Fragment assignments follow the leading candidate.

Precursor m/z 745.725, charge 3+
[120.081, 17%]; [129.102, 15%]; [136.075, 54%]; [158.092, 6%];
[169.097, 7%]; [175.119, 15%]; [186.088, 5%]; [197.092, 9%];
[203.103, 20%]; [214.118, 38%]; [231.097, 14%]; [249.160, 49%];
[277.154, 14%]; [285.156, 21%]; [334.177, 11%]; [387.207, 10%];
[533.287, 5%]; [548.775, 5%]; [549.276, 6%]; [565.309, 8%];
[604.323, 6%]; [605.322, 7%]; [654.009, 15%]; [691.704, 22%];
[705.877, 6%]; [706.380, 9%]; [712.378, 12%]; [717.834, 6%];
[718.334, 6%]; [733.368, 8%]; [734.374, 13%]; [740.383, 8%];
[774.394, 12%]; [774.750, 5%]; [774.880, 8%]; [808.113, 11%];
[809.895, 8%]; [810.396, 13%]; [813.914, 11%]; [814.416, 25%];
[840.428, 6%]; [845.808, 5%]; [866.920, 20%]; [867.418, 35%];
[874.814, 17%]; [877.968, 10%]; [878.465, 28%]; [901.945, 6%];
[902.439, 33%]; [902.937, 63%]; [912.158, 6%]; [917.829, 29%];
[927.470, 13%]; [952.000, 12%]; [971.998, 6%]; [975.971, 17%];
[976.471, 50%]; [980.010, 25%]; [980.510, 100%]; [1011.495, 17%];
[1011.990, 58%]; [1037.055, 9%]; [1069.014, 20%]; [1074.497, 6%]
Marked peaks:
120.081 imm F
136.075 imm Y
158.092 y(1)-NH3
175.119 y(1)
249.160 a(2)
277.154 b(2)
334.177 b(3)
548.775 b(9)(2+)
549.276 b(9)(2+) M+1
565.309 y(4)
605.322 b(10)(2+)
705.877 y(11)(2+)
706.380 y(11)(2+) M+1
712.378 y(5)
813.914 y(13)(2+)
840.428 y(6)
877.968 y(14)(2+)
927.470 y(7)
980.010 y(16)(2+)
Shortlist:
#1 YLGFKTDRDIVSQFYNIR (confidence 99%)
PTMs: none; Elemental formula: C103H155N27O29; Calculated monoisotopic mass: 2234.1484 Da; Backbone bonds with an ion: 12 of 17; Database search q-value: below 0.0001; Protein: DNA-directed RNA polymerase subunit beta (rpoB, B2UQY2); Residues: 199-216; Taxon: Akkermansia muciniphila; Order not shown by the fragments: Y1-L2, T6-D7, R8-D9, Y15-I17
Likely interfering peptide: VNAFANALARGDWDEAGVAMR (3+), giving b(2) 214.118, b(3) 285.156, y(5) 533.287, y(6) 604.323, y(7) 733.368

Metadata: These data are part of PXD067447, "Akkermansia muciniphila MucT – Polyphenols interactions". Organism of origin: Akkermansia muciniphila ATCC BAA-835. Conditions of this sample: strain: MucT (ATCC BAA-835); material: cells; medium: basal medium; treatment: vehicle control; time: 21 h. The digest was prepared with trypsin. Fragmentation was carried out by HCD, with Orbitrap Exploris 480 as the instrument.